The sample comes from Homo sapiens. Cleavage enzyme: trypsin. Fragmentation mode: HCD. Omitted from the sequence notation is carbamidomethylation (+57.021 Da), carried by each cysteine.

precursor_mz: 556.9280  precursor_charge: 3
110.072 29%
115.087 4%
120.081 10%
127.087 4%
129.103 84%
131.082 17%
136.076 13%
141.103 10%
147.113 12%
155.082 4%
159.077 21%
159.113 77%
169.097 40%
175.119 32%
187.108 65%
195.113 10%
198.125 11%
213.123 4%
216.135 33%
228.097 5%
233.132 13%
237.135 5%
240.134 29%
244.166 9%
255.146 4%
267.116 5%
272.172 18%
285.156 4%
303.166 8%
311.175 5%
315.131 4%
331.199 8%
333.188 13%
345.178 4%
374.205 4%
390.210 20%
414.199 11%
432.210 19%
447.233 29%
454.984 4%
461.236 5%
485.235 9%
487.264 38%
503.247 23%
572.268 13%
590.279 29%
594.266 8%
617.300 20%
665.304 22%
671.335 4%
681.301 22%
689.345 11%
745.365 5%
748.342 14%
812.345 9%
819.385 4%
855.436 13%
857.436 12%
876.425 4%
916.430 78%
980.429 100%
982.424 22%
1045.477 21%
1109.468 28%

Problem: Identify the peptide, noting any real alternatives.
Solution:
1) VSASSKEPAMSM(+15.99)NSAR | 90%
2) VSASSKEPAM(+15.99)SMNSAR | 10%
Localization is not certain.

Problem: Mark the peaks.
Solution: 175.119 [y1] | 333.188 [y3] | 447.233 [y4] | 594.266 [y5] | 681.301 [y6] | 812.345 [y7] | 980.429 [y9] | 1109.468 [y10] | 187.108 [b2] | 345.178 [b4] | 432.210 [b5] | 689.345 [b7] | 857.436 [b9] | 617.300 [y6-CH4SO] | 748.342 [y7-CH4SO] | 916.430 [y9-CH4SO] | 1045.477 [y10-CH4SO] | 169.097 [b2-H2O] | 240.134 [b3-H2O] | 414.199 [b5-H2O] | 671.335 [b7-H2O] | 159.113 [a2] | 131.082 [internal SA-CO] | 159.077 [internal SA] | 198.125 [internal SK-H2O] | 216.135 [internal SK] | 285.156 [internal SSK-H2O] | 303.166 [internal SSK] | 374.205 [internal ASSK]

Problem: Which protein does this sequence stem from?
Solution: WD repeat and HMG-box DNA-binding protein 1 (WDHD1, O75717), residues 916 to 931.

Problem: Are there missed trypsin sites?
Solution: 1 in total, after K6.

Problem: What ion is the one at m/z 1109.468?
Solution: mz=1109.468; ion=y10; description=the last 10 residues (EPAMSMNSAR), charge 1+

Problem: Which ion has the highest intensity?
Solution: The identity of the m/z 980.429 peak is y9: the last 9 residues (PAMSMNSAR), charge 1+.